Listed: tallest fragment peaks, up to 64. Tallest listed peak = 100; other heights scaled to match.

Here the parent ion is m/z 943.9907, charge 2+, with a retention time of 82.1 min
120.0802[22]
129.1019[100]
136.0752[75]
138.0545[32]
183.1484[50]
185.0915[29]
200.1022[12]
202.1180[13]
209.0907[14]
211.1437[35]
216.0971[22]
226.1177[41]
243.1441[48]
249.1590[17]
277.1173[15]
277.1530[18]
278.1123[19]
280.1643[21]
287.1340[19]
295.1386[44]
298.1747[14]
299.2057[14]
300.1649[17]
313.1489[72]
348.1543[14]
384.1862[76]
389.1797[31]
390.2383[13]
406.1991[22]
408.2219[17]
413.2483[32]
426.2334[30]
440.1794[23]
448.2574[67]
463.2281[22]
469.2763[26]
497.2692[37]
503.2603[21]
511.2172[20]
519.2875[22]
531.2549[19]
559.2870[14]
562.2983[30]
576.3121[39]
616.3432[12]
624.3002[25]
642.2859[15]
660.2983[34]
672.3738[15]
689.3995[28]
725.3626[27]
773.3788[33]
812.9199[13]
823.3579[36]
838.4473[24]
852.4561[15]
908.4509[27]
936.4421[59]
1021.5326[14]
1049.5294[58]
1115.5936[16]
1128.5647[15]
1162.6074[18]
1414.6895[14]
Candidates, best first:
* LPSQAFEYILYNKGIM	98%
Mods: none
Monoisotopic mass: 1885.9648 Da
Precursor error: +1.1 ppm
Bond coverage: 11 of 15
Species: Homo sapiens
Measured neutral mass: 1885.967 Da
Marked peaks:
* 120.0802 = Imm-F
* 136.0752 = Imm-Y
* 183.1484 = a2
* 211.1437 = b2
* 280.1643 = b3-H2O
* 287.1340 = internal SQA
* 295.1386 = internal PSQ-H2O
* 298.1747 = b3
* 299.2057 = internal KGI
* 300.1649 = internal NKG
* 313.1489 = internal PSQ
* 348.1543 = internal AFE
* 384.1862 = internal PSQA
* 390.2383 = internal YIL
* 406.1991 = internal EYI
* 408.2219 = b4-H2O
* 413.2483 = internal NKGI
* 426.2334 = b4
* 440.1794 = internal FEY
* 448.2574 = y4
* 463.2281 = internal YNKG
* 469.2763 = a5
* 497.2692 = b5
* 511.2172 = internal AFEY
* 519.2875 = internal LYNK
* 531.2549 = internal PSQAF
* 562.2983 = y5
* 660.2983 = internal PSQAFE
* 725.3626 = y6
* 773.3788 = b7
* 812.9199 = b14++
* 838.4473 = y7
* 908.4509 = a8
* 936.4421 = b8
* 1021.5326 = a9
* 1049.5294 = b9
* 1162.6074 = b10

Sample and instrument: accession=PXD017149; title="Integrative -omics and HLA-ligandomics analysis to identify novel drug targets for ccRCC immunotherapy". The analysed material came from Homo sapiens. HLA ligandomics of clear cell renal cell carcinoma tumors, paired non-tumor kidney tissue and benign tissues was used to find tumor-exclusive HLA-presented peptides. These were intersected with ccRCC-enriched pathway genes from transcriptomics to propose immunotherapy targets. No protease step here; the peptides were measured undigested. Instrument: LTQ Orbitrap (fragmentation by HCD).